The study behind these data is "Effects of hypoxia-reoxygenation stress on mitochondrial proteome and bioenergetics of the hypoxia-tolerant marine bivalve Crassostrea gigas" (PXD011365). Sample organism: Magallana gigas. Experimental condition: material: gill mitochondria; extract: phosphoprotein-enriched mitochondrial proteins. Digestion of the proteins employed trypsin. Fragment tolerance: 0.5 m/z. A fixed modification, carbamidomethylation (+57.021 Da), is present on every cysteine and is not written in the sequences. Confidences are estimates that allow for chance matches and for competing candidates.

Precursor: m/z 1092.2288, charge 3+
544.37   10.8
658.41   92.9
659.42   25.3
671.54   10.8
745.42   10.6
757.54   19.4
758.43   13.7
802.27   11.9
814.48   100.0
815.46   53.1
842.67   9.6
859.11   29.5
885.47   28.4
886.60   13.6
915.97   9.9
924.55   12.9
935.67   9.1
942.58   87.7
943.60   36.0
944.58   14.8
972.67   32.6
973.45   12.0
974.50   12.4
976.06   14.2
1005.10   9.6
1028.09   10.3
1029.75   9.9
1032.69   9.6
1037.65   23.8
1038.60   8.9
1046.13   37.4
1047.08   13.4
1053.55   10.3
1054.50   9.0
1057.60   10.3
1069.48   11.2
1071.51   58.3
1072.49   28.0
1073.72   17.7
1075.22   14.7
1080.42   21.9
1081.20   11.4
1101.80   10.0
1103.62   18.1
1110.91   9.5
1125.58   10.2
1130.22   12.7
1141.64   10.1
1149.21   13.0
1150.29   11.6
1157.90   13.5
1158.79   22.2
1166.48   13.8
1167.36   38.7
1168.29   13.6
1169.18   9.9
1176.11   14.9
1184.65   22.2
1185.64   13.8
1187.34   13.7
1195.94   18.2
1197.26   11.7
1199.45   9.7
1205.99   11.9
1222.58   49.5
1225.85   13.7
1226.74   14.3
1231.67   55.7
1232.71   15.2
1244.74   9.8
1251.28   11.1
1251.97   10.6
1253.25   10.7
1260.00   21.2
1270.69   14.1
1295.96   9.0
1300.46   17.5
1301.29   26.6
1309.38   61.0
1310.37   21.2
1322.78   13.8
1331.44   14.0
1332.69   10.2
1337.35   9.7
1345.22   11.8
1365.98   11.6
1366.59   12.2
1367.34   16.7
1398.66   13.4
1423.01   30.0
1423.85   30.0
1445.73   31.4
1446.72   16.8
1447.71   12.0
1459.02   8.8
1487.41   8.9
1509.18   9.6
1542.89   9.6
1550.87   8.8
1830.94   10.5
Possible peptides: {"ILDSNKN[Deamidated]GEINFQELINFIEGAGVNLQQR": 0.65, "ILDSNKNGEIN[Deamidated]FQELINFIEGAGVNLQQR": 0.25}
The fragments leave the site open.
Precursor neutral mass: 3273.665 Da
Peaks accounted for (top candidate):
y4: 544.37
y5: 658.41
y5 13C: 659.42
y6: 757.54
y7: 814.48
y7 13C: 815.46
b15++: 859.11
y8: 885.47
y8 13C: 886.60
b16++: 915.97
y9-H2O: 924.55
y9: 942.58
y9 13C: 943.60
b17++: 972.67
b18++: 1046.13
y10-H2O: 1053.55
a10: 1057.60
y10: 1071.51
y10 13C: 1072.49
b20++: 1167.36
y11: 1184.65
y11 13C: 1185.64
b22-H2O++ or b22-NH3++: 1222.58
b24++: 1309.38
y24++ or b25++: 1366.59
b26++: 1423.01
y25++: 1423.85
y13: 1445.73
y13 13C: 1446.72
b28++: 1550.87